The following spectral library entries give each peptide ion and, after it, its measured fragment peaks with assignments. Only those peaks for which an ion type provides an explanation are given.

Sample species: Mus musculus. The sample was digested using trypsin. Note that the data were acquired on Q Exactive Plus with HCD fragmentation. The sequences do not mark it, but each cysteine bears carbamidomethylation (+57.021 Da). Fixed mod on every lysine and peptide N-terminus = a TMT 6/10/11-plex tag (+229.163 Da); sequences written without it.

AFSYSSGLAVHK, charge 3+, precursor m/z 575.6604
<pre>
110.071(8164) <Imm-H>
120.081(1444) <Imm-F>
136.075(3674) <Imm-Y>
230.169(10000) <cleaved tag>
237.134(444) <int VH>
257.170(6602) <y2 2+>
273.211(436) <a1>
301.206(1193) <b1>
306.704(882) <y3 2+>
342.223(595) <y4 2+>
376.274(8491) <y1>
448.274(1047) <b2>
513.333(6309) <y2>
517.295(659) <b3-H2O>
535.305(2327) <b3>
612.401(1599) <y3>
630.343(2380) <y10-H2O 2+>
670.371(382) <a4>
683.438(1349) <y4>
698.368(1562) <b4>
767.393(814) <b5-H2O>
785.397(758) <b5>
872.431(638) <b6>
901.461(360) <a7>
911.441(697) <b7-H2O>
929.452(4312) <b7>
1014.543(454) <a8>
1042.536(1142) <b8>
1113.573(1172) <b9>
</pre>
ID confidence: almost certain

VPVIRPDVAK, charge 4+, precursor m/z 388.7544
<pre>
169.133(144) <int PV-CO>
197.128(119) <int PV>
213.086(251) <int PD>
230.169(3433) <cleaved tag>
270.192(220) <int IR>
301.243(1156) <a1>
329.237(4424) <b1>
359.248(179) <y1-NH3>
376.274(5986) <y1>
397.775(500) <b5 2+>
447.311(2023) <y2>
457.783(118) <y6 2+>
466.312(129) <int PVIR>
482.270(470) <int IRPD>
503.814(10000) <b7 2+>
514.325(852) <y7 2+>
525.358(592) <b3>
546.380(213) <y3>
553.348(582) <b8 2+>
563.860(160) <y8 2+>
678.391(1082) <int PVIRPD>
758.458(228) <y5>
777.515(118) <b5-NH3>
</pre>
ID confidence: almost certain

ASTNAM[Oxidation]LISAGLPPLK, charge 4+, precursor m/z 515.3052
<pre>
159.076(710) <int SA>
216.097(1616) <int TN>
230.169(7983) <cleaved tag>
293.709(5049) <y3 2+>
329.180(743) <int ISAG>
342.235(9834) <y4 2+>
376.274(8140) <y1>
489.286(1019) <b3>
489.358(4399) <y2>
586.411(10000) <y3>
603.328(3796) <b4>
674.364(6455) <b5>
683.463(2998) <y4>
757.402(1021) <b6-CH4SO>
821.399(4707) <b6>
934.484(1876) <b7>
</pre>
ID confidence: almost certain

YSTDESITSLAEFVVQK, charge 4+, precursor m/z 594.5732
<pre>
102.055(1184) <Imm-E>
120.081(4644) <Imm-F>
136.075(663) <Imm-Y>
171.076(1141) <int ST-H2O>
173.128(1744) <int SI-CO>
185.128(938) <int LA>
189.086(652) <int ST>
201.086(2532) <int AE>
201.123(1242) <int SI>
219.149(889) <int FV-CO>
228.133(421) <int VQ>
230.169(4429) <cleaved tag>
244.157(1378) <y2-NH3 2+>
245.076(544) <int DE>
247.143(548) <int FV>
249.122(612) <int EF-CO>
252.670(677) <y2 2+>
272.159(684) <int SLA>
277.117(561) <int EF>
284.160(1919) <int SIT-H2O>
302.170(703) <int SIT>
302.204(777) <y3 2+>
314.170(652) <int LAE>
348.154(1530) <int AEF>
365.237(489) <a1>
373.207(609) <int TSLA>
376.274(8501) <y1>
393.232(1233) <b1>
447.222(448) <int AEFV>
480.262(757) <b2>
486.324(717) <y2-H2O>
487.305(2634) <y2-NH3>
504.333(10000) <y2>
563.300(588) <b3-H2O>
581.312(1279) <b3>
603.401(7100) <y3>
696.338(5254) <b4>
702.468(2145) <y4>
797.381(485) <a5>
825.380(3708) <b5>
849.536(1142) <y5>
884.415(740) <a6>
894.401(4639) <b6-H2O>
912.411(5073) <b6>
978.581(475) <y6>
1025.493(801) <b7>
1195.567(746) <b9-H2O>
</pre>
ID confidence: almost certain